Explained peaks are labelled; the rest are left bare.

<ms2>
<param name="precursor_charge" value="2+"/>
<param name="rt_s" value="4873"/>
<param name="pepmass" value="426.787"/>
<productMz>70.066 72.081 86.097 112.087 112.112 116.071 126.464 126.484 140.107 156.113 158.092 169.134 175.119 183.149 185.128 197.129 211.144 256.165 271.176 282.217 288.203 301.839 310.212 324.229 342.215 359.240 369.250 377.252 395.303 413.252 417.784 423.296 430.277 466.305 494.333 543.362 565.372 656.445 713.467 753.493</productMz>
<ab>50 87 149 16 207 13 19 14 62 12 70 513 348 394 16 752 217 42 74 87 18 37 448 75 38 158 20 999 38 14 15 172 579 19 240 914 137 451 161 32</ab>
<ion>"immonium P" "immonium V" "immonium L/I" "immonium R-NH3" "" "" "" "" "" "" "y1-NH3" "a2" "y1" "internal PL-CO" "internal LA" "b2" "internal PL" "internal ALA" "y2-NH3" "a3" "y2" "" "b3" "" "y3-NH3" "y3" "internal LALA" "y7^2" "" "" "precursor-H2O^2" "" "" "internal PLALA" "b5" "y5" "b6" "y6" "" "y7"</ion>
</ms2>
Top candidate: VPLALALR
Reliability: 0.75
Neutral mass: 851.559 Da

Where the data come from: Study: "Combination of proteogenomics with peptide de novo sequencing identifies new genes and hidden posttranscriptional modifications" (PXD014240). Sample origin: Sordaria macrospora. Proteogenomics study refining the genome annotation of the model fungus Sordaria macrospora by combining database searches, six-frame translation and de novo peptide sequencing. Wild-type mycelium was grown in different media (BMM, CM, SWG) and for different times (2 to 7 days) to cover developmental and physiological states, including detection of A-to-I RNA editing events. Conditions of this sample: strain: R19027 (wild type); genotype: wild type; genome: PRJNA391581; material: mycelium; time: 7 days; medium: BMM liquid medium; method: trypsin digestion, pH 8. Enzymatic digestion was performed using trypsin.